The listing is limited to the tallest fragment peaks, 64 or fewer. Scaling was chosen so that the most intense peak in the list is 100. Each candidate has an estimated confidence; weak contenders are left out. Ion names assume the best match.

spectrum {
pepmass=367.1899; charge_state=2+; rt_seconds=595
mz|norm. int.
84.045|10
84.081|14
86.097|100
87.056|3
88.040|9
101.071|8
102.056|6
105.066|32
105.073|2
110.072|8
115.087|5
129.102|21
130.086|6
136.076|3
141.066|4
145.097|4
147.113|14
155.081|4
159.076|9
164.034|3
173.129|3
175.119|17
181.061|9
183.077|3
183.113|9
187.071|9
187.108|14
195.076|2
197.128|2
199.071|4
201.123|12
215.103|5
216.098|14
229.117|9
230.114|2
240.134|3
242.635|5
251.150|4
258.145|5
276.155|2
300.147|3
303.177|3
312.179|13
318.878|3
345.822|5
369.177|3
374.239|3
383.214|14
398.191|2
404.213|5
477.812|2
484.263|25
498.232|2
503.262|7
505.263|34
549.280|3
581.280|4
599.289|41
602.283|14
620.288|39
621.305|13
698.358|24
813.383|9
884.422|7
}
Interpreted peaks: L/I immonium (86.097), y6 (620.288), y5 (505.263), y1-H2O (129.102), K-NH3 immonium (84.081), y1 (147.113), y6-H2O (602.283), a2 (201.123), E-H2O immonium (84.045), b2 (229.117), D immonium (88.040), E immonium (102.056), y1-NH3 (130.086), y2-H2O (258.145), y4 (404.213), b4-H2O (369.177), y2 (276.155), int. TGA (230.114)
Putative IDs:
1. IDTGAEK, 95%
Modifications: none | Chemical formula: C30H52N8O13 | Error: -0.2 ppm | Cleavages seen: 5 of 6 | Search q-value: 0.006 | Residues whose order the peaks leave open: G4-A5

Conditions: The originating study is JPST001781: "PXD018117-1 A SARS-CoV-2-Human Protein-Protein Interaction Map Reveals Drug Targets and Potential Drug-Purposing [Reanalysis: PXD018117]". The proteins were cleaved with trypsin. The measurements were made on Q Exactive Plus.